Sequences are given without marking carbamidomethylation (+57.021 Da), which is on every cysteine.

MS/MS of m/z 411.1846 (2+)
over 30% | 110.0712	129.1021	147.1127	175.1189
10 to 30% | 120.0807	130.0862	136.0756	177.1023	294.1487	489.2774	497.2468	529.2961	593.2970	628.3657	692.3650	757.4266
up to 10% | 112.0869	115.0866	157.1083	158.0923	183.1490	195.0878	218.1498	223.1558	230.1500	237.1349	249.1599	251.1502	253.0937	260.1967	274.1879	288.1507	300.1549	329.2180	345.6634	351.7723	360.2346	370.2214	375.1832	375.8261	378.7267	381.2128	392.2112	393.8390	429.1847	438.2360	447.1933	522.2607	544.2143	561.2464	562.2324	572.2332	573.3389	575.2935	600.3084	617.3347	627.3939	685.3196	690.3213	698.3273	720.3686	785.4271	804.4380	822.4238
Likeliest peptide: MDHGYAK
Posterior probability: 99%
Lower-ranked matches: none close
Modified residues: none | Molecular formula: C35H52N10O11S | Matched intensity: 39% | Backbone bonds with an ion: 6 of 6 | Measured neutral mass: 820.355 Da | Order not shown by the fragments: none
Matched peaks:
y1 +K 147.11
y2 +A 218.15
y3 +Y 381.21
y4 +G 438.24
y5 +H 575.29
y5^2+ 288.15
y6 +D 690.32
y6^2+ 345.66
y1-H2O 129.10
y1-NH3 130.09
internal HGYA 429.18
imm(H) 110.07
imm(Y) 136.08

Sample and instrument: The sample was digested using trypsin. The instrument was Orbitrap Exploris 480.